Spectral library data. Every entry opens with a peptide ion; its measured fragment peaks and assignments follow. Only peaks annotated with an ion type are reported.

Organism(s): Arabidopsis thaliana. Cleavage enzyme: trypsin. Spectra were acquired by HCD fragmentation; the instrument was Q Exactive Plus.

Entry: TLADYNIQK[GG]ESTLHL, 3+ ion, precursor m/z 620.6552
101.071 <9> <imm. Q>
110.071 <13> <imm. H>
136.075 <29> <imm. Y>
187.144 <100> <a(2)>
215.139 <22> <b(2)>
251.150 <3> <y(2)-H2O>
269.160 <11> <y(2)>
350.134 <3> <ADY internal>
393.138 <4> <DYN internal>
464.177 <7> <ADYN internal>
526.772 <3> <y(8)-NH3²⁺>
570.324 <6> <y(5)>
648.845 <3> <y(10)²⁺>
699.370 <10> <y(6)>
730.382 <3> <y(11)²⁺>
787.898 <3> <y(12)²⁺>
823.413 <8> <y(13)²⁺>
941.504 <10> <y(7)>
1051.550 <4> <y(8)-H2O>
1052.535 <6> <y(8)-NH3>
1069.561 <11> <y(8)>
1182.656 <5> <y(9)>
Certainty: high